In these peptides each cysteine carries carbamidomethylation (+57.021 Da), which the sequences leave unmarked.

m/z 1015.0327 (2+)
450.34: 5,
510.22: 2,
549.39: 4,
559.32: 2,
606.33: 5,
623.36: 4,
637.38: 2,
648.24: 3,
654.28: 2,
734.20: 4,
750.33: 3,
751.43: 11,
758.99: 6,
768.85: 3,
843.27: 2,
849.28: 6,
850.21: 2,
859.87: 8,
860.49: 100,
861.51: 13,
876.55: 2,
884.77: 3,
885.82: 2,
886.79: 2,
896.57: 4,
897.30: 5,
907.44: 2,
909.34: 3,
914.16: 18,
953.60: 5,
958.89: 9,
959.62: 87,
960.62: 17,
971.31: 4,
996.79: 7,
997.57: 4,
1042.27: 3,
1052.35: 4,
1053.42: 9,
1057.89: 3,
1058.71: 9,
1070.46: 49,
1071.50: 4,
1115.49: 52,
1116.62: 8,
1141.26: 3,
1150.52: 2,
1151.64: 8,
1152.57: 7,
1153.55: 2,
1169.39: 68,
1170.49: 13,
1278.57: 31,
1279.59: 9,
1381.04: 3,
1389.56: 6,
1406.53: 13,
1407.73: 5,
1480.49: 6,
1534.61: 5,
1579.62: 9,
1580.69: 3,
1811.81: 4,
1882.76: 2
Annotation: 450.34 (y4), 648.24 (y6 +VV), 860.49 (y8 +PD), 959.62 (y9 +V), 1058.71 (y10 +V), 1115.49 (y11 +G), 1278.57 (y12 +Y), 1406.53 (y13 +Q), 1534.61 (y14 +Q), 849.28 (y15 2+ +Y), 884.77 (y16 2+ +A), 958.89 (y17 2+ +F), 623.36 (b5), 751.43 (b6 +Q), 914.16 (b7 +Y), 971.31 (b8 +G), 1070.46 (b9 +V), 1169.39 (b10 +V), 1480.49 (b13 +PDV), 1579.62 (b14 +V), 1811.81 (b16 +TM), 1882.76 (b17 +A), 843.27 (y8-NH3), 1389.56 (y13-NH3), 606.33 (b5-NH3), 734.20 (b6-NH3), 897.30 (b7-NH3), 1052.35 (b9-H2O), 1053.42 (b9-NH3), 1151.64 (b10-H2O), 861.51 (y8 M+1), 960.62 (y9 M+1), 1071.50 (b9 M+1), 1116.62 (y11 M+1), 1170.49 (b10 M+1), 1279.59 (y12 M+1), 1580.69 (b14 M+1)
ID: LFAYQQYGVVPDVVTMAK - 0.99
Mods: none; Monoisotopic mass: 2028.0390 Da; Precursor mass error: +5.8 ppm; Share of listed intensity explained: 87%; Measured neutral mass: 2028.051 Da; Order taken from the database: P11-D12, T15-M16

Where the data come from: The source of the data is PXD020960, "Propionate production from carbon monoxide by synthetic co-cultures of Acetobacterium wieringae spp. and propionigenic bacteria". Species listed for the study: Acetobacterium wieringae and Anaerotignum neopropionicum DSM 3847. The enzyme used for digestion was trypsin. The mass spectrometer used was LTQ Orbitrap, with CID as the fragmentation method. Fragment masses are of low resolution, good to about 0.5 m/z.